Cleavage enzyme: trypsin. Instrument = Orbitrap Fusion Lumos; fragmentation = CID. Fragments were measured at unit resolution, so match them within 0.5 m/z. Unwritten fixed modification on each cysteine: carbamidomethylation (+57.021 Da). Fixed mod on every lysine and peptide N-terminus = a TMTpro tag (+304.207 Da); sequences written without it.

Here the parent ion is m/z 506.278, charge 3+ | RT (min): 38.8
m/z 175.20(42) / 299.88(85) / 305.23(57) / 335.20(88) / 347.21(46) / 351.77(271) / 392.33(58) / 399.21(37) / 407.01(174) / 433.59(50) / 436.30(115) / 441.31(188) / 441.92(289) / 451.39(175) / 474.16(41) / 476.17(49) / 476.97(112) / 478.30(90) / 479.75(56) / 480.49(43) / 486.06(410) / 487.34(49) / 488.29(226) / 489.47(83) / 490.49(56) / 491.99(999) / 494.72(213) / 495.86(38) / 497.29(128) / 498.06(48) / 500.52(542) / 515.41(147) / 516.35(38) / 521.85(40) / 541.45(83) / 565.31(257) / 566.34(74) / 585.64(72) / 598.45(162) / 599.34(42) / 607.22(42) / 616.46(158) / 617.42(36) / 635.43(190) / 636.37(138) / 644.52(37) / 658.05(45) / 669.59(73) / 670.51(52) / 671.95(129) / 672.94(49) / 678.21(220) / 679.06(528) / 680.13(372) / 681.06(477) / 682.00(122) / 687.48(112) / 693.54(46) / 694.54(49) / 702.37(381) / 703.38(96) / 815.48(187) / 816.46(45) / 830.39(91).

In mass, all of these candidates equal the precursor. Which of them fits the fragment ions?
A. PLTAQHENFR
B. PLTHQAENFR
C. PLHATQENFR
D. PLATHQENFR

(A)
The number of matched b and y ions is 15 for A, 12 for B, 11 for C and 12 for D.

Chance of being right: 99%
Peaks accounted for: y1 +R at 175.20, y3 +NF at 436.30, y4 +E at 565.31, y5 +H at 702.37, y5++ at 351.77, y6 +Q at 830.39, y7++ +A at 451.39, b2 +PL at 515.41, b3 +T at 616.46, b4 +A at 687.48, b5 +Q at 815.48, b6++ +H at 476.97, b7++ +E at 541.45, b9++ +NF at 671.95, y2-NH3 at 305.23, b2-H2O at 497.29, a2 at 487.34, b3-H2O or b8++ at 598.45, precursor-H2O+++ at 500.52, b2 13C at 516.35, y4 13C at 566.34, b3 13C at 617.42, y5 13C at 703.38, b5 13C at 816.46